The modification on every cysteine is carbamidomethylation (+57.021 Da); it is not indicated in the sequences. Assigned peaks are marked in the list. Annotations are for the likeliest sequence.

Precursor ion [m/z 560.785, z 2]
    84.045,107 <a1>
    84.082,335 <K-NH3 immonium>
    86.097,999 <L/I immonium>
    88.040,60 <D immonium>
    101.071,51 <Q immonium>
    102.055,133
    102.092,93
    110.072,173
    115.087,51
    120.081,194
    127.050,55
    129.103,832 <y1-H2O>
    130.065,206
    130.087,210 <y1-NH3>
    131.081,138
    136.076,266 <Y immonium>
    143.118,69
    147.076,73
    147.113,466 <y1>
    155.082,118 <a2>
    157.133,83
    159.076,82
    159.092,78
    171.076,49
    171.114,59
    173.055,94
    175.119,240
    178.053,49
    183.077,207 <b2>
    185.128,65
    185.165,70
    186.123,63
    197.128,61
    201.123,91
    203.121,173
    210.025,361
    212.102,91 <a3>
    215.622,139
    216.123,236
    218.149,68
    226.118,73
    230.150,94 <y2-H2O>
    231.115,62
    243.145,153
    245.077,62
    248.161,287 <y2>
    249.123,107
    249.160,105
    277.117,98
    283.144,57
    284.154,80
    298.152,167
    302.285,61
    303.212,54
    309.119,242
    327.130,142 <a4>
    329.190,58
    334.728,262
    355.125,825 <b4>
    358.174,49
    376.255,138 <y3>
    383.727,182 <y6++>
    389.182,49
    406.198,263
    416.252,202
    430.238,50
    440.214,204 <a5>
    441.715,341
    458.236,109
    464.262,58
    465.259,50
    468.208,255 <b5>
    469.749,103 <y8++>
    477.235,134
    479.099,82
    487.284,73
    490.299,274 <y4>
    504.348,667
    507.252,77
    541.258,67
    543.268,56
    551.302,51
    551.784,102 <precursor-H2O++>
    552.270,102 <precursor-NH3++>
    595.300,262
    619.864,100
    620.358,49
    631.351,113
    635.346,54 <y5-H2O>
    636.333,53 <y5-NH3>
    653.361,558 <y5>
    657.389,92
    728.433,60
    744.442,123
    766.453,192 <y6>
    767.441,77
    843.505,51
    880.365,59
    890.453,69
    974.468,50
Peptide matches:
- [-17.0265]-QAGDLYNKTK, probability 99%
Mods: cyclisation to pyroglutamate on the N-terminus
Chemical formula: C49H77N13O17
Calculated monoisotopic mass: 1119.5560 Da
Share of listed intensity explained: 47%
Protein match: Mercuric reductase A (Esi_0098_0083, D7G9I3)
Neutral mass: 1119.555 Da

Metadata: Source organism: Ectocarpus siliculosus. Recorded for this sample: strain: Ec32; material: histones from isolated nuclei; extract: acid-extracted histones, SDS-PAGE gel band, protease digest. Digestion protease: trypsin. The instrument was Q Exactive HF-X, and the fragmentation method was HCD.